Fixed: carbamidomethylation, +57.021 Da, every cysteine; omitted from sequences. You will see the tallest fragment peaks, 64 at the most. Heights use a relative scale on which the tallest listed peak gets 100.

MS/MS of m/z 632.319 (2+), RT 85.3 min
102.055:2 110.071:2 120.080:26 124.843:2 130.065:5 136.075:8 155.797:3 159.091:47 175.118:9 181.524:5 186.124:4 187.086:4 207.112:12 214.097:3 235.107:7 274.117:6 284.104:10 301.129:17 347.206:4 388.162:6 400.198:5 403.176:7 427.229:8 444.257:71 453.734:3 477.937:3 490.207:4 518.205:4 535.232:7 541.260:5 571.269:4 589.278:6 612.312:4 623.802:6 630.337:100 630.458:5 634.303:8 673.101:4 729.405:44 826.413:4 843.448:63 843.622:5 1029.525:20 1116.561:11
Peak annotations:
y_1 +R	175.118
y_3 +AT	347.206
y_4 +P	444.257
y_5 +W	630.337
y_6 +V	729.405
y_7 +N	843.448
y_8 +W	1029.525
y_9 +S	1116.561
b_2 +FS	235.107
b_4 +WN	535.232
b_5 +V	634.303
y_4-NH3	427.229
y_7-NH3	826.413
b_3-H2O	403.176
b_4-NH3	518.205
a_2	207.112
parent-NH3 2+	623.802
internal SW	274.117
internal WN	301.129
internal SWN	388.162
internal WNV	400.198
immonium F	120.080
immonium W	159.091
Ranking:
  FSWNVWPATR, very high
Elemental formula: C61H82N16O14 | Calculated mass: 1262.6196 Da | Cleavages seen: 8 of 9 | Protein's organism: Toxoplasma gondii | Measured neutral mass: 1262.623 Da | Residues the ladder does not order: A8-T9

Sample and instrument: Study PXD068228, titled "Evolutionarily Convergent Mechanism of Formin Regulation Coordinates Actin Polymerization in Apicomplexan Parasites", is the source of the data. Material from Toxoplasma gondii ME49 was analysed. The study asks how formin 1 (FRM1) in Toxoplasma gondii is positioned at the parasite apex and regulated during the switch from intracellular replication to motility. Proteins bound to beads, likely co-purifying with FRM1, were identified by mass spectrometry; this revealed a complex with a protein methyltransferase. Recorded for this sample: strain: ME49; extract: in-gel tryptic digest. Digest: trypsin. Instrument used: Orbitrap Eclipse.